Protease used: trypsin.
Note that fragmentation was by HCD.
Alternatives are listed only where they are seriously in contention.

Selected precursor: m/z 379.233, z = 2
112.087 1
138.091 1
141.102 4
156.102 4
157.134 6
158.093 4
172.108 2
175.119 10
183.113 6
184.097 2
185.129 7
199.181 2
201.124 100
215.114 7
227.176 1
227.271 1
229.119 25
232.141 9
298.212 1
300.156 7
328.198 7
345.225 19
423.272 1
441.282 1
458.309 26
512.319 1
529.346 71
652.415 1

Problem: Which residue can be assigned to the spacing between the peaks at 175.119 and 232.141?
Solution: The spacing of 57.022 matches glycine (G), whose residue mass is 57.021.

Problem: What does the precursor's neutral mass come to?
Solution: The value is 756.451 Da, the product of (m/z − 1.00728) and 2.

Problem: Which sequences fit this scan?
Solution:
1. DLALLGR, secure

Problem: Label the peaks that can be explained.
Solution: 175.119 = y1+ | 232.141 = y2+ | 345.225 = y3+ | 458.309 = y4+ | 529.346 = y5+ | 229.119 = b2+ | 300.156 = b3+ | 158.093 = y1-NH3+ | 215.114 = y2-NH3+ | 328.198 = y3-NH3+ | 441.282 = y4-NH3+ | 512.319 = y5-NH3+ | 201.124 = a2+ | 157.134 = internal LA-CO | 185.129 = internal LA | 199.181 = internal LL-CO | 227.176 = internal LL | 298.212 = internal LAL | 112.087 = R-NH3 immonium